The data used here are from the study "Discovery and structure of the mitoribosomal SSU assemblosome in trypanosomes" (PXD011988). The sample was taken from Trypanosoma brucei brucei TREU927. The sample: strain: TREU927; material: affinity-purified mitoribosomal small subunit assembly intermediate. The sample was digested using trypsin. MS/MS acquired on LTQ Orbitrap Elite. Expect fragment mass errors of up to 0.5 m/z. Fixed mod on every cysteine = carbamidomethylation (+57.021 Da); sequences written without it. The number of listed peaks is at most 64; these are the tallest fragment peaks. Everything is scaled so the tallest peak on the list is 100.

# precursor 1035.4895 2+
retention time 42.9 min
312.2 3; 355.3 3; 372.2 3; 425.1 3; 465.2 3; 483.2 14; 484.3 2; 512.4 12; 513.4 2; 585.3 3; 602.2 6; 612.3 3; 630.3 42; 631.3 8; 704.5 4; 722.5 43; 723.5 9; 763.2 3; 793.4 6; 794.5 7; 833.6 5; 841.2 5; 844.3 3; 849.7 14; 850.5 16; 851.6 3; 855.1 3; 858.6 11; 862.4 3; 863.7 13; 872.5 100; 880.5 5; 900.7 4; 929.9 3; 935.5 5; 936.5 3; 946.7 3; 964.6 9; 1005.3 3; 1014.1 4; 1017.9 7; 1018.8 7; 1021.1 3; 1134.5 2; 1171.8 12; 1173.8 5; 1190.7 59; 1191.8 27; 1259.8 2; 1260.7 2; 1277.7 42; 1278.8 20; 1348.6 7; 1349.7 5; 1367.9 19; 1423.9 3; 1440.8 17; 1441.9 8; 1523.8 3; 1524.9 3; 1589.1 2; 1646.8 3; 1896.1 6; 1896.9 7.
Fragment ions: 312.2 = y2 +HR | 512.4 = y4 +SL | 722.5 = y6 +PI | 850.5 = y7 +Q | 964.6 = y8 +N | 1190.7 = y10 +PE | 1277.7 = y11 +S | 1440.8 = y12 +Y | 794.5 = y13^2 +F | 858.6 = y14^2 +Q | 355.3 = b3 +[Gln->pyro-Glu]-QQD | 483.2 = b4 +Q | 630.3 = b5 +F | 793.4 = b6 +Y | 880.5 = b7 +S | 1348.6 = b11 | 704.5 = y6-H2O | 833.6 = y7-NH3 | 946.7 = y8-H2O | 1259.8 = y11-H2O | 849.7 = y14-H2O^2 | 465.2 = b4-H2O | 612.3 = b5-H2O | 862.4 = b7-H2O | 602.2 = a5 | 484.3 = b4 iso1 | 513.4 = y4 iso1 | 631.3 = b5 iso1 | 723.5 = y6 iso1 | 851.6 = y7 iso1 | 1191.8 = y10 iso1 | 1278.8 = y11 iso1 | 1349.7 = b11 iso1 | 1441.9 = y12 iso1
Possible identities:
1) [Gln->pyro-Glu]-QQDQFYSPENQPISLHR - secure
Mass error: +2.0 ppm; Share of listed intensity explained: 64%; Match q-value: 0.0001; Protein match: Mitochondrial ribosomal protein S18 (Tb10.6k15.3900, Q38AS2); Protein positions: 249-265; Precursor neutral mass: 2068.964 Da